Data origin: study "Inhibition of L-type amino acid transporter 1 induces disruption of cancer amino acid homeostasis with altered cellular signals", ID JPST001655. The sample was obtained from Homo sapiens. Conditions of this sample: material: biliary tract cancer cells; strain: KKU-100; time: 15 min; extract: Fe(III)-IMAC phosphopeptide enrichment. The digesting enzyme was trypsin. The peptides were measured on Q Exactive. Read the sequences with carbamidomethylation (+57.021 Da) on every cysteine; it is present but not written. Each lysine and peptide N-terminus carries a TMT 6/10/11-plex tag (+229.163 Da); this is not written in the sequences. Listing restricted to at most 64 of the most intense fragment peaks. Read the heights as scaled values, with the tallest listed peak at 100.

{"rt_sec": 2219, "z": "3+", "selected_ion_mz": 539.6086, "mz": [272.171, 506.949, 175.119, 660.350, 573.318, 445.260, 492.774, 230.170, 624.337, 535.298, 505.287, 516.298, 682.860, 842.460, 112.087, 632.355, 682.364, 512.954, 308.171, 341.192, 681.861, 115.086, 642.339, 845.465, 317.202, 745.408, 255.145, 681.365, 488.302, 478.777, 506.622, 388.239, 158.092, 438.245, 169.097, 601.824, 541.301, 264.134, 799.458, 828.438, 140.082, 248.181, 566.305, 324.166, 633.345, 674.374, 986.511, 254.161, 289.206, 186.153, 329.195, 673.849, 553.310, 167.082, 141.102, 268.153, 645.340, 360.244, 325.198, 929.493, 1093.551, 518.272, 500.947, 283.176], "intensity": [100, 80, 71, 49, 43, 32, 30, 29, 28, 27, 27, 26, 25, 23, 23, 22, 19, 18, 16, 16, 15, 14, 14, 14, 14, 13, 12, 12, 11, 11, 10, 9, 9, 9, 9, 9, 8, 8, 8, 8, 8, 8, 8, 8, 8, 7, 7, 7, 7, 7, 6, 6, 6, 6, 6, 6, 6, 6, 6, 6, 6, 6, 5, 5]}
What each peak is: 175.119 is y1 | 272.171 is y2 | 317.202 is b1 | 388.239 is b2 | 445.260 is b3 | 516.298 is b4 | 573.318 is b5 | 660.350 is b6 | 828.438 is b8 | 492.774 is b9^2 | 541.301 is b10^2 | 158.092 is y1-NH3 | 254.161 is y2-H2O | 255.145 is y2-NH3 | 341.192 is y3-H3PO4 | 438.245 is y4-H3PO4 | 535.298 is y5-H3PO4 | 268.153 is y5-H3PO4^2 | 566.305 is y12-H3PO4^2 | 601.824 is y13-H3PO4^2 | 642.339 is b6-H2O | 624.337 is b12-H3PO4^2 | 289.206 is a1 | 360.244 is a2 | 488.302 is a4 | 632.355 is a6 | 506.949 is precursor-H3PO4^3 | 141.102 is PA-CO internal | 169.097 is PA internal | 325.198 is PAR internal | 112.087 is immonium R-NH3 | 230.170 is tag ion
Best hit: SAGAGSPARPPS(ph)PR (prob. 99%)
Chemical formula: C62[13C]4H111N21[15N]O23P
Mass error: +0.3 ppm
Bonds covered: 11 of 13
Protein: U7 snRNA-associated Sm-like protein LSm11 (LSM11, P83369)
Species: Homo sapiens
Precursor neutral mass: 1615.804 Da
Order not shown by the fragments: P7-A8, P11-S12